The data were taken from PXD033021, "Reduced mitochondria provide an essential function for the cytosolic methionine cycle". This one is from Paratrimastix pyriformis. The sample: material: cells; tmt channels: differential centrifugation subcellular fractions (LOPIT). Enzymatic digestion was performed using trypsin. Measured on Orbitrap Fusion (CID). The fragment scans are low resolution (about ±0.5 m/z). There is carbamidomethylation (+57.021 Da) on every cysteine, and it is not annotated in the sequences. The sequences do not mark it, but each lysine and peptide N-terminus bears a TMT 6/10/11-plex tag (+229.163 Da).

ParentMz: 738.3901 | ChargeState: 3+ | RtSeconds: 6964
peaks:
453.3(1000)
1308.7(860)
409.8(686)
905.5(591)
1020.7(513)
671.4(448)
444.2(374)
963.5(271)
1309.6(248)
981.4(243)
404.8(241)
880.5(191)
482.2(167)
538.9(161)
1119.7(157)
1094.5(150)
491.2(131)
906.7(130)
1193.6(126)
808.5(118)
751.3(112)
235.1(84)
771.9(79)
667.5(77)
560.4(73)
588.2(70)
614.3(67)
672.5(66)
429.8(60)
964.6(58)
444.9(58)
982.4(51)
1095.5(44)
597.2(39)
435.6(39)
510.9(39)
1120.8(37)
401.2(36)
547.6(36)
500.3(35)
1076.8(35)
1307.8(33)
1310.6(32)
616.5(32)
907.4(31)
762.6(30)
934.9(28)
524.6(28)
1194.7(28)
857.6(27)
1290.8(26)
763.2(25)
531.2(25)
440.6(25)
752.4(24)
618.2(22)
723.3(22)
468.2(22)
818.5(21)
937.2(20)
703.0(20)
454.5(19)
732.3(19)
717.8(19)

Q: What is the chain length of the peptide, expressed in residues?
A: It contains 17 residues.

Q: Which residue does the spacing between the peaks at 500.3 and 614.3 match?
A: For a gap of 114.0, the match is asparagine (N), with residue mass 114.0.

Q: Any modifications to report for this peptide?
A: Negative.

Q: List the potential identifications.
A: DWGYETIVDPHGNVLIR 99%

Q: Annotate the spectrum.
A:
ion	m/z
y3+	401.2
y4+	500.3
y5+	614.3
y6+	671.4
y7+	808.5
y7++	404.8
y8+	905.5
y8++	453.3
y9+	1020.7
y9++	510.9
y10+	1119.7
y12++	667.5
y16++	934.9
b2+	531.2
b4+	751.3
b5+	880.5
b6+	981.4
b6++	491.2
b7+	1094.5
b8+	1193.6
b9+	1308.7
b11++	771.9
b13++	857.6
b15++ or b6-H2O+	963.5
y6+ isotope	672.5
b4+ isotope	752.4
y8+ isotope	906.7
b6+ isotope	982.4
b7+ isotope	1095.5
y10+ isotope	1120.8
b8+ isotope	1194.7
b9+ isotope	1309.6

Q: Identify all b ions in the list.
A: b2, b4, b5, b6, b7, b8, b9, b11 and b13.

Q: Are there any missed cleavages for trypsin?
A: Zero missed sites.